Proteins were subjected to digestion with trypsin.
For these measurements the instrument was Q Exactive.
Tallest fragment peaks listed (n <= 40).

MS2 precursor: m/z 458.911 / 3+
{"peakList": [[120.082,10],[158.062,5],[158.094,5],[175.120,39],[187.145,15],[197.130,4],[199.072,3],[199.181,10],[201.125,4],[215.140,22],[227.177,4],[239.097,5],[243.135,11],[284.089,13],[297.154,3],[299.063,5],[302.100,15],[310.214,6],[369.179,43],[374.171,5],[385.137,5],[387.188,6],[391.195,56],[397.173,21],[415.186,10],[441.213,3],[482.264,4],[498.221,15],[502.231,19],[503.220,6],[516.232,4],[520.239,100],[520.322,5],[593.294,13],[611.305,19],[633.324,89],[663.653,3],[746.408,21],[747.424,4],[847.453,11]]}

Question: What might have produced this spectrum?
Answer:
* EGDILTLLESER: 99%

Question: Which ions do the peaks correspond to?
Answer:
y1-NH3	158.094
y1	175.120
internal-LT-CO	187.145
internal-LT-H2O	197.130
internal-IL-CO	199.181
internal-LT	215.140
internal-IL	227.177
internal-LE	243.135
b3-H2O	284.089
b3	302.100
y3-NH3	374.171
a4	387.188
y3	391.195
b4-H2O	397.173
b4	415.186
y4-H2O	502.231
y4	520.239
b6-H2O	611.305
y5	633.324
y6	746.408
y7	847.453

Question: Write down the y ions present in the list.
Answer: y1, y3, y4, y5, y6 and y7.

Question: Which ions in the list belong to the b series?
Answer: b3 and b4.

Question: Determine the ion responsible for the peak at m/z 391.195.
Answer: That's y3 at m/z 391.195, in other words the last 3 residues (SER), charge 1+.